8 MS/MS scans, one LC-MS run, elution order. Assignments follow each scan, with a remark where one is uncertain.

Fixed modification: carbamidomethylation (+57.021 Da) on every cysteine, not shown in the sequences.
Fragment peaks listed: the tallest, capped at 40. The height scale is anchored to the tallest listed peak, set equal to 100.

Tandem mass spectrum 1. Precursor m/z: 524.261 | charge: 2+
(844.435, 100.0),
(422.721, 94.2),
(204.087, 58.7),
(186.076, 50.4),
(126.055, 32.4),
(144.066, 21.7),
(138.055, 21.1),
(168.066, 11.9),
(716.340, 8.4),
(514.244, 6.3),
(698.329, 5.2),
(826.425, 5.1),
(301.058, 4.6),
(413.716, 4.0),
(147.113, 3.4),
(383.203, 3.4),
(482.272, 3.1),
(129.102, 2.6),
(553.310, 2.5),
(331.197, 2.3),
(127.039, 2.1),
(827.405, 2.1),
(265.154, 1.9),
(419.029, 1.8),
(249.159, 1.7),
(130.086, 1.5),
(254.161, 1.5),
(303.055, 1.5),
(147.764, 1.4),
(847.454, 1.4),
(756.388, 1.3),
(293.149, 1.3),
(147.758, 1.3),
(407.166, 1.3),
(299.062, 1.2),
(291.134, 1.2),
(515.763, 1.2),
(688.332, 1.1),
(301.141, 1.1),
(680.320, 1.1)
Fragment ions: y1 147.113, y3 331.197, y6 688.332, b2 254.161, b3 383.203, b4 514.244, b6 698.329, y1-H2O 129.102, y1-NH3 130.086, b6-H2O 680.320, HexNAc fragment 138.055, HexNAc fragment 144.066, HexNAc-2H2O 168.066, HexNAc-H2O 186.076, HexNAc 204.087, Y0++ 422.721, Y0 844.435
Best hit: RPEMPS(O-HexNAc1)K - 90%
Modifications: O-linked sugar of composition HexNAc1 on S6 | Chemical formula: C43H74N12O16S | Theoretical neutral mass: 1046.5066 Da | Bond coverage: 5 of 6 | Precursor neutral mass: 1046.507 Da

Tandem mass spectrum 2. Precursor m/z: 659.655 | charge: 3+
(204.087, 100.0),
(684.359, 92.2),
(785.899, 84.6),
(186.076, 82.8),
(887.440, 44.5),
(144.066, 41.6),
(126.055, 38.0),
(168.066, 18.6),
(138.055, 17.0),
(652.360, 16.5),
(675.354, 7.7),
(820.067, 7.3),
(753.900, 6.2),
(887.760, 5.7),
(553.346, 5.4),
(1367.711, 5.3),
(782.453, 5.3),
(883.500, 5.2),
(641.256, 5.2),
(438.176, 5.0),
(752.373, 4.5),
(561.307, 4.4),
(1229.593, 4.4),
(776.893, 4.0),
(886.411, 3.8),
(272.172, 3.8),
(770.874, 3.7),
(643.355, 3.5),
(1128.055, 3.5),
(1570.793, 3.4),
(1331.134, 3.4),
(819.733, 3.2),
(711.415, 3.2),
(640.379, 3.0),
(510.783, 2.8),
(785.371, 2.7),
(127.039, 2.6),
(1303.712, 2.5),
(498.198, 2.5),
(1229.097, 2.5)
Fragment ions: y2 272.172, y5 553.346, y6 640.379, y7 711.415, y8 782.453, y9 883.500, y10++ 510.783, y11++ 561.307, HexNAc fragment 138.055, HexNAc fragment 144.066, HexNAc-2H2O 168.066, HexNAc-H2O 186.076, HexNAc 204.087, Y0++ 684.359, Y1++ 785.899, Y0 1367.711, Y1 1570.793
Best hit: M(ox)VTHTAASPALPR, carrying O-linked sugar of composition HexNAc3 (+609.238 Da) at an undetermined site - 90%
Precursor neutral mass: 1975.943 Da

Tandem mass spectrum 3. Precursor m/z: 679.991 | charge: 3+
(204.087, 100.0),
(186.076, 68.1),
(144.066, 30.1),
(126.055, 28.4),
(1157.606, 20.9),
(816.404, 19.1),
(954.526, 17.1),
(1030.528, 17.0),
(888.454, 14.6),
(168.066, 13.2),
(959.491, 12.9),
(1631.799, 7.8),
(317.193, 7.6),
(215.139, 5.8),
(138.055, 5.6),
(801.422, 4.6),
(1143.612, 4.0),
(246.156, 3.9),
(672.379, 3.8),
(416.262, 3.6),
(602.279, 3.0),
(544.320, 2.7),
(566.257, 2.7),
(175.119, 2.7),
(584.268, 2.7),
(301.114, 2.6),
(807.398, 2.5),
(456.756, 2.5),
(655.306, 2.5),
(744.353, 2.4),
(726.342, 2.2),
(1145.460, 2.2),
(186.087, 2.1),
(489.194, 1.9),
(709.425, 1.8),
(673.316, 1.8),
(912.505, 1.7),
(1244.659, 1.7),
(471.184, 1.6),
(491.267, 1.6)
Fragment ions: y1 175.119, y2 246.156, y3 317.193, y4 416.262, y5 544.320, y6 672.379, y7 801.422, y8 888.454, y9 959.491, y10 1030.528, y11 1143.612, y12 1244.659, b2 186.087, b3 301.114, b5 489.194, b6 602.279, b7 673.316, b8 744.353, b5-H2O 471.184, b6-H2O 584.268, b7-H2O 655.306, b8-H2O 726.342, HexNAc fragment 138.055, HexNAc fragment 144.066, HexNAc-2H2O 168.066, HexNAc-H2O 186.076, HexNAc 204.087, Y0++ 816.404, Y0 1631.799, int(TI) 215.139
Best hit: GQDSTIAASEQQVAAR + O-linked sugar of composition HexNAc2 (+406.159 Da) (site open) - 90%
Precursor neutral mass: 2036.951 Da

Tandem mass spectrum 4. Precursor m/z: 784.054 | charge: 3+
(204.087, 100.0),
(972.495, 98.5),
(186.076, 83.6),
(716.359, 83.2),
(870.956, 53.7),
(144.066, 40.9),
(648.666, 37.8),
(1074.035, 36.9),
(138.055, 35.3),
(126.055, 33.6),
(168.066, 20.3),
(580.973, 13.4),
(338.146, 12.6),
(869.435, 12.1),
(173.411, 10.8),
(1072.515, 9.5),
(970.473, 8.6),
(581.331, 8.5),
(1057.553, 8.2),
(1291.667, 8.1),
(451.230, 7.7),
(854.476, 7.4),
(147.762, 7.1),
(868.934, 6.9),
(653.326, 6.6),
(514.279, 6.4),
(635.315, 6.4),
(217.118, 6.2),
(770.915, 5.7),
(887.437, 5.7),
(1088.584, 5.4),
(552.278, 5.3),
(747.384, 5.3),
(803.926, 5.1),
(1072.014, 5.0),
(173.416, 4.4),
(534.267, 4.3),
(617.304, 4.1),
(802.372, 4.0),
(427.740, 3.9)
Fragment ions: y8 854.476, y8++ 427.740, y10 1088.584, y14++ 770.915, y14+++ 514.279, b3 338.146, b4 451.230, b5 552.278, b6 653.326, b8 887.437, b12++ 635.315, b5-H2O 534.267, b8-H2O 869.435, HexNAc fragment 138.055, HexNAc fragment 144.066, HexNAc-2H2O 168.066, HexNAc-H2O 186.076, HexNAc 204.087, Y0+++ 580.973, Y1+++ 648.666, Y0++ 870.956, Y1++ 972.495, int(PHPTSP) 617.304
Best hit: AEHLTTPHPTSPLSPR with O-linked sugar of composition HexNAc3 (+609.238 Da) (unlocalised) - 90%
Precursor neutral mass: 2349.140 Da

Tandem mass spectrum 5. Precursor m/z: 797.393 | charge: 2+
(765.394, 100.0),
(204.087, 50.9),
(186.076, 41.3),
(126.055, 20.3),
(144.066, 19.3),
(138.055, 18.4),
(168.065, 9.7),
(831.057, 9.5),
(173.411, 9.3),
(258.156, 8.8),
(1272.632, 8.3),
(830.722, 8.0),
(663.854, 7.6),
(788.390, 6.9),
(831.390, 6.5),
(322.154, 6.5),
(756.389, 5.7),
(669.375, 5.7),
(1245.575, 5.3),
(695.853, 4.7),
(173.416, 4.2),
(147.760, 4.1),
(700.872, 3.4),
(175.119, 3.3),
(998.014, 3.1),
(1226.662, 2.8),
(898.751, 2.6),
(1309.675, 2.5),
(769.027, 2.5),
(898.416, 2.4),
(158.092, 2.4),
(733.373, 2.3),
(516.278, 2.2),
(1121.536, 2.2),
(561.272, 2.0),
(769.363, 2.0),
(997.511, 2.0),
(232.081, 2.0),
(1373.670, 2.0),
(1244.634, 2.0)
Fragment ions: -
Best hit: no confident match
Precursor neutral mass: 1592.771 Da

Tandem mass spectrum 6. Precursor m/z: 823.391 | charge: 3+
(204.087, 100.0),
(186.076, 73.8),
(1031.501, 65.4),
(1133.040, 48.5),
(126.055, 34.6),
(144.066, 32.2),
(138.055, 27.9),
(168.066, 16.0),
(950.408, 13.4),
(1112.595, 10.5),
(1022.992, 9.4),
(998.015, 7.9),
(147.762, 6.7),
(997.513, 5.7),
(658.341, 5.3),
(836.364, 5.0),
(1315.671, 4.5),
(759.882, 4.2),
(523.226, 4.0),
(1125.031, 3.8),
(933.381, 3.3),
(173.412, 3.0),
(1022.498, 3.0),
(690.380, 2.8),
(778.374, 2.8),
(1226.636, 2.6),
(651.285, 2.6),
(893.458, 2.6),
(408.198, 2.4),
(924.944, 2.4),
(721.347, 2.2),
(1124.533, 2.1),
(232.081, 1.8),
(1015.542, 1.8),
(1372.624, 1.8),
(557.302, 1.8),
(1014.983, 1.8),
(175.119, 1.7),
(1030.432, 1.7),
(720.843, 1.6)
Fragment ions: y1 175.119, y6 690.380, y9 1015.542, y10 1112.595, y11 1226.636, y17++ 924.944, b4 408.198, b5 523.226, b6 651.285, b8 836.364, b9 950.408, b13 1372.624, b9-NH3 933.381, b10-NH3 1030.432, HexNAc fragment 138.055, HexNAc fragment 144.066, HexNAc-2H2O 168.066, HexNAc-H2O 186.076, HexNAc 204.087, Y0++ 1031.501, Y1++ 1133.040
Best hit: VNGHDQGQNPPLDLETTAR plus O-linked sugar of composition HexNAc2 (+406.159 Da), site not determined - 90%
Precursor neutral mass: 2467.151 Da

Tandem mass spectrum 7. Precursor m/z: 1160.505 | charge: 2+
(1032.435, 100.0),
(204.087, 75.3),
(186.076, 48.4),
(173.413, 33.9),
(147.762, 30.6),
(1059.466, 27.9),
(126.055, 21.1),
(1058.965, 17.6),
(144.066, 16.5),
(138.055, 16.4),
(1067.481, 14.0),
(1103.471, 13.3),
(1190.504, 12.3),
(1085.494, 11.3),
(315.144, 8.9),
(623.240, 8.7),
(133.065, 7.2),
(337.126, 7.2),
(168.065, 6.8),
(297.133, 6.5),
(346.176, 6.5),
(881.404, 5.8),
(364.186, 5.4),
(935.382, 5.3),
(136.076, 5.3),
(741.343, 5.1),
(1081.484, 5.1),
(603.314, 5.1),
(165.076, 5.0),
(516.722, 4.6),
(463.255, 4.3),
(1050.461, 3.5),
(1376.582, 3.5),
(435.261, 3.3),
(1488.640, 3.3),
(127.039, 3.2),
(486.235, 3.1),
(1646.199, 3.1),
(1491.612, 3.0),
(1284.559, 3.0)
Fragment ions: y4 623.240, y7 935.382, y8 1032.435, y8++ 516.722, y9 1103.471, y10 1190.504, y11 1376.582, y12 1491.612, b3 364.186, b4 463.255, b6 741.343, b9 1085.494, b3-H2O 346.176, b9-H2O 1067.481, a4 435.261, HexNAc fragment 138.055, HexNAc fragment 144.066, HexNAc-2H2O 168.065, HexNAc-H2O 186.076, HexNAc 204.087, Y0++ 1058.965, Imm-Y 136.076, Y0++ isotope 1059.466
Best hit: LSYVYDWSAPPSQCCQR + O-linked sugar of composition HexNAc1 (+203.079 Da) (site open) - 90%
Precursor neutral mass: 2318.995 Da

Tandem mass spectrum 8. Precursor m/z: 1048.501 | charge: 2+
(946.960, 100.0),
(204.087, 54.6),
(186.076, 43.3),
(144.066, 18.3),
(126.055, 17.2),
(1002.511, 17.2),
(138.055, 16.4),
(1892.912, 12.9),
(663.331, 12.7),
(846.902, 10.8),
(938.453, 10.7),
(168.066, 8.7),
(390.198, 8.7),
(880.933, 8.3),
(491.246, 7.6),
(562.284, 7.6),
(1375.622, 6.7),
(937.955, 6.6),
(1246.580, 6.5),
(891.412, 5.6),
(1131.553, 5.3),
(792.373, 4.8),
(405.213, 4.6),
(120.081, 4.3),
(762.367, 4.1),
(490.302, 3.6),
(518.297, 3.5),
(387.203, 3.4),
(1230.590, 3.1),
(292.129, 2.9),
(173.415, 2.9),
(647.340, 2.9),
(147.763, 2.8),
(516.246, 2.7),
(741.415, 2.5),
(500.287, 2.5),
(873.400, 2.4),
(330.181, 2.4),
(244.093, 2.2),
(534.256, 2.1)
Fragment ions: y3 390.198, y4 491.246, y5 562.284, y6 663.331, y7 792.373, y9 1002.511, y10 1131.553, y11 1246.580, y12 1375.622, y15++ 846.902, b4 405.213, b5 518.297, b6 647.340, b7 762.367, b8 891.412, b11 1230.590, b16++ 880.933, y2-H2O 244.093, b3-H2O 330.181, b4-H2O 387.203, b5-H2O 500.287, b8-H2O 873.400, a5 490.302, HexNAc fragment 138.055, HexNAc fragment 144.066, HexNAc-2H2O 168.066, HexNAc-H2O 186.076, HexNAc 204.087, Y0++ 946.960, Y0 1892.912, int(SFG) 292.129, Imm-F 120.081
Best hit: LSFGLEDEPLETATKEN and O-linked sugar of composition HexNAc1 (+203.079 Da), position not fixed by the fragments - 90%
Precursor neutral mass: 2094.987 Da

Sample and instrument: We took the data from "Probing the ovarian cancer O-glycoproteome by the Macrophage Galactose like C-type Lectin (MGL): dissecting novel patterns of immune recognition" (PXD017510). The specimen is from Homo sapiens. Cell lysate or neuraminidase-treated conditioned medium digested with trypsin, C18 cleanup, neuraminidase, VVA lectin weak affinity chromatography enrichment of Tn glycopeptides, StageTip desalting; nanoLC Orbitrap Fusion with top-5 HCD and ETD fragmentation. Experimental condition: strain: SKOV-3; material: total cell lysate; genotype: COSMC knockout (SimpleCell); medium: McCoy's 5a with 10% fetal calf serum; health: ovarian cancer; extract: VVA lectin weak affinity chromatography Tn-glycopeptide enrichment. The digest was prepared with trypsin. The measurements used Orbitrap Fusion as the mass spectrometer and HCD for fragmentation.